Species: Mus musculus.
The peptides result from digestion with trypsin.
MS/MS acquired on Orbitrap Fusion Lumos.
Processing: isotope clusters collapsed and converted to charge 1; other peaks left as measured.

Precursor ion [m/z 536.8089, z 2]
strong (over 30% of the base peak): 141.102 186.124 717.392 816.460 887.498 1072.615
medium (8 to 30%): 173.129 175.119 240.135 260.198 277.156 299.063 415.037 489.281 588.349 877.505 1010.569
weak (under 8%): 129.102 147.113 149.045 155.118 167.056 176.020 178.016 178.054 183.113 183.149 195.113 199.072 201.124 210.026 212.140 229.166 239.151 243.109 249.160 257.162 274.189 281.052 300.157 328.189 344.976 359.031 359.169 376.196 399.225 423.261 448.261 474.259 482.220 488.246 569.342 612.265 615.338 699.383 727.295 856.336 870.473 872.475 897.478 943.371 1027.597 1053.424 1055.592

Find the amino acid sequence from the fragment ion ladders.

Neutral mass 1071.603 Da (precursor m/z 536.8089, 2+).

Reading from the C-terminal end, the y series starts at water plus a proton (19.018):
y1 175.119: +156.101 = R
y3 376.196: +201.077 = perhaps N + S (order unknown)
y4 489.281: +113.085 = L/I
y5 588.349: +99.068 = V
y6 717.392: +129.043 = E
y7 816.460: +99.068 = V
y8 887.498: +71.038 = A
MH+ exceeds the last y ion by 185.11, corresponding to K with the terminal +57.02

b ions in order from the N-terminus, measured from a proton (1.007):
b1 186.124: +185.117 = K with the terminal +57.02
b2 257.162: +71.038 = A

Sequence with mass gaps: [Carbamidomethyl]-KAVEVL[gap 201.077]R. Any L could be I.

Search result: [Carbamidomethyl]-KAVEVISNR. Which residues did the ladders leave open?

- SN: calculated 201.075, observed 201.077
Its calculated mass is 1071.604 Da, and the precursor gives 1071.603.

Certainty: 85%
Annotated peaks:
173.129,int IS-CO
175.119,y1
183.113,int IS-H2O
186.124,b1
201.124,int IS
229.166,a2
239.151,b2-H2O
240.135,b2-NH3
257.162,b2
300.157,int AVE
328.189,int VEV
359.169,y3-NH3
376.196,y3
399.225,int AVEV
489.281,y4
588.349,y5
699.383,y6-H2O
717.392,y6
816.460,y7
870.473,y8-NH3
887.498,y8
1072.615,p